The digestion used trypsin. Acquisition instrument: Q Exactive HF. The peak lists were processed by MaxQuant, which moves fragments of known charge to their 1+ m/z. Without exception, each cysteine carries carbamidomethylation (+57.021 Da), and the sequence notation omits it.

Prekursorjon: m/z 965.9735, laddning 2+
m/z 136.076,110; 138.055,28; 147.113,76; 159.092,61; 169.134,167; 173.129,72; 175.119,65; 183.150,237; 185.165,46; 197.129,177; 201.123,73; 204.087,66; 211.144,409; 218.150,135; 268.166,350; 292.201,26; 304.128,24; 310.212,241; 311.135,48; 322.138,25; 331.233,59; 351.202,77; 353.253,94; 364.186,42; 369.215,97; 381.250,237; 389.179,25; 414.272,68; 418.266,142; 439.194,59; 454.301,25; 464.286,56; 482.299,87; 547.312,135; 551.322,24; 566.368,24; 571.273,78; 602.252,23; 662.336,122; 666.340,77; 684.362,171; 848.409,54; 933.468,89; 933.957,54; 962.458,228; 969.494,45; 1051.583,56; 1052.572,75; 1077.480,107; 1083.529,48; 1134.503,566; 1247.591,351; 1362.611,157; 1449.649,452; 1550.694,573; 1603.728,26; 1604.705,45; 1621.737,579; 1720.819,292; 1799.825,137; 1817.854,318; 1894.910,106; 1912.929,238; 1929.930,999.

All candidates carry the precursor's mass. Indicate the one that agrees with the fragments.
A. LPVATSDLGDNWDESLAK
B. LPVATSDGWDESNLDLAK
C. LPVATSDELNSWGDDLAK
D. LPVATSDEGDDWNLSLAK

Which one? A, LPVATSDLGDNWDESLAK. The number of matched b and y ions is 24 for A, 15 for B, 15 for C and 16 for D.

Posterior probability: 0.99
Assignments:
147.113: y1
218.150: y2
331.233: y3
418.266: y4
547.312: y5
662.336: y6
848.409: y7
962.458: y8
1077.480: y9
1134.503: y10
1247.591: y11
1362.611: y12
1449.649: y13
1550.694: y14
1621.737: y15
1720.819: y16
1817.854: y17
211.144: b2
310.212: b3
381.250: b4
482.299: b5
684.362: b7
969.494: b10
1083.529: b11
201.123: y2-NH3
1603.728: y15-H2O
1604.705: y15-NH3
1799.825: y17-H2O
292.201: b3-H2O
464.286: b5-H2O
551.322: b6-H2O
666.340: b7-H2O
183.150: a2
353.253: a4
454.301: a5
169.134: int PV-CO
197.129: int PV
268.166: int PVA
369.215: int PVAT
571.273: int PVATSD
159.092: imm. W